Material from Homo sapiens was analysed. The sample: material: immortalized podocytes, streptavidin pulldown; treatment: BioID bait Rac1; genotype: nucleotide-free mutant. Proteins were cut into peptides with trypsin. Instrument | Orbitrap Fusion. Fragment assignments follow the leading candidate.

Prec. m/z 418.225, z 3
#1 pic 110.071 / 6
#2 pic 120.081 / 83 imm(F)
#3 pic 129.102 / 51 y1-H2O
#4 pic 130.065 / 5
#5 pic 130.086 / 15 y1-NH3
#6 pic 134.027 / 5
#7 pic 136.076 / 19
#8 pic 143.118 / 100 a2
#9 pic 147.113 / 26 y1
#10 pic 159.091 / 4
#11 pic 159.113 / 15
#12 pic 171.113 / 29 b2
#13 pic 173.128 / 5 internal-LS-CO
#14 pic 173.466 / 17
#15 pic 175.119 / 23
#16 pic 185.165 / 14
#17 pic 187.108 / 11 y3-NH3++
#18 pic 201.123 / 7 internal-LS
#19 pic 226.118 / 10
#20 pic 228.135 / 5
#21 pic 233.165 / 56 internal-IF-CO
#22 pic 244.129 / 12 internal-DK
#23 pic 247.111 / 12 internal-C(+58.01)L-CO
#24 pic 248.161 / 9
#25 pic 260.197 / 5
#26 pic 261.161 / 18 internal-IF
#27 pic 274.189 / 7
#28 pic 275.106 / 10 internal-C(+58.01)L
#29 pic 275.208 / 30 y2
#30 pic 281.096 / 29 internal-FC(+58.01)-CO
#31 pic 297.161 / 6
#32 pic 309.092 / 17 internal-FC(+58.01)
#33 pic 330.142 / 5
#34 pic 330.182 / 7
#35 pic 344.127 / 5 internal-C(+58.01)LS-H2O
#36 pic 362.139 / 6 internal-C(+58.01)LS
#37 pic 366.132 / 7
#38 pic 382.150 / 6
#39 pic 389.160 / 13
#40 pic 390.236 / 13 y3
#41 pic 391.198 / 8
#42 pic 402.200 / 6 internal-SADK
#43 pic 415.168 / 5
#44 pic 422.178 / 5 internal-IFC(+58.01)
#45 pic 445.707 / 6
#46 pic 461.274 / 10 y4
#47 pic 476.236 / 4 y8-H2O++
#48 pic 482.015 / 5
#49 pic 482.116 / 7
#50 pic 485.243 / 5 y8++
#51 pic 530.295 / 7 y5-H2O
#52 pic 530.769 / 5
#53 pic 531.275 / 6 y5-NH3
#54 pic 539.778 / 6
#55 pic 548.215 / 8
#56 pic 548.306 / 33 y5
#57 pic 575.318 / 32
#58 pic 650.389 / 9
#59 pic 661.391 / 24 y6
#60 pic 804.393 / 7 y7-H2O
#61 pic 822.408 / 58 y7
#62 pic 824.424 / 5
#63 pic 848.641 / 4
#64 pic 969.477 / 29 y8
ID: AVIFC(+58.01)LSADKK (confidence 99%)
Modifications: carboxymethylation on C5
Formula: C56H93N13O17S
Backbone bonds with an ion: 9 of 10
Residues the ladder does not order: A1-V2